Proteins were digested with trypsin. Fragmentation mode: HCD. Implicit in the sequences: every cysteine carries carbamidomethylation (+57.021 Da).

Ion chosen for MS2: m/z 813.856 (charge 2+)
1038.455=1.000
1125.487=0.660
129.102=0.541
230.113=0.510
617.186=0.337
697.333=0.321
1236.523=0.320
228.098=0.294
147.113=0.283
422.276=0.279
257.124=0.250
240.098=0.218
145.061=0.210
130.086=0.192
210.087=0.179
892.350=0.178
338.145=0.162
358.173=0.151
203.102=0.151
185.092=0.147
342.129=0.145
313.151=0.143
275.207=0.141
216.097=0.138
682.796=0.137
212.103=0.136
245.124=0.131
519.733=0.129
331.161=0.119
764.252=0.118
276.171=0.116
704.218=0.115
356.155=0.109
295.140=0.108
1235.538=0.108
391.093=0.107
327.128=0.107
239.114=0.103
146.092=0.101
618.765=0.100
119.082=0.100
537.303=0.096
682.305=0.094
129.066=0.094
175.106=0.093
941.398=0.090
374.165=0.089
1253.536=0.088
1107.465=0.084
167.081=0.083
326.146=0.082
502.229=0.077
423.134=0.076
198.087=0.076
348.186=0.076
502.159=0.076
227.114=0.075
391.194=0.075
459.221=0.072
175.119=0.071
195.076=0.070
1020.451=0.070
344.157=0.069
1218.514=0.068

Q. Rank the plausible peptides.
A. [Carbamyl]-TTQQSPEDCDFKK
ID confidence: 0.99

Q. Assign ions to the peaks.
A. 147.113: y1+; 275.207: y2+; 422.276: y3+; 537.303: y4+; 697.333: y5+; 941.398: y7+; 1038.455: y8+; 519.733: y8++; 1125.487: y9+; 1253.536: y10+; 145.061: b1+; 374.165: b3+; 502.229: b4+; 129.102: y1-H2O+; 130.086: y1-NH3+; 1020.451: y8-H2O+; 1235.538: y10-H2O+; 1236.523: y10-NH3+; 618.765: y10-NH3++; 682.305: y11-H2O++; 682.796: y11-NH3++; 228.098: b2-H2O+; 356.155: b3-H2O+; 167.081: internal-SP-H2O; 185.092: internal-SP; 198.087: internal-QS-H2O; 212.103: internal-TQ-H2O; 216.097: internal-QS; 230.113: internal-TQ; 257.124: internal-QQ; 276.171: internal-FK; 295.140: internal-QSP-H2O; 313.151: internal-QSP; 326.146: internal-QQS-H2O; 342.129: internal-PED; 344.157: internal-QQS; 358.173: internal-TQQ; 391.093: internal-DCD; 423.134: internal-CDF; 502.159: internal-PEDC; 617.186: internal-PEDCD; 764.252: internal-PEDCDF

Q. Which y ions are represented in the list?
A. y1, y2, y3, y4, y5, y7, y8, y9 and y10.

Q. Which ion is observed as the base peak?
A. The m/z 1038.455 peak is y8+, meaning the last 8 residues (PEDCDFKK), charge 1+.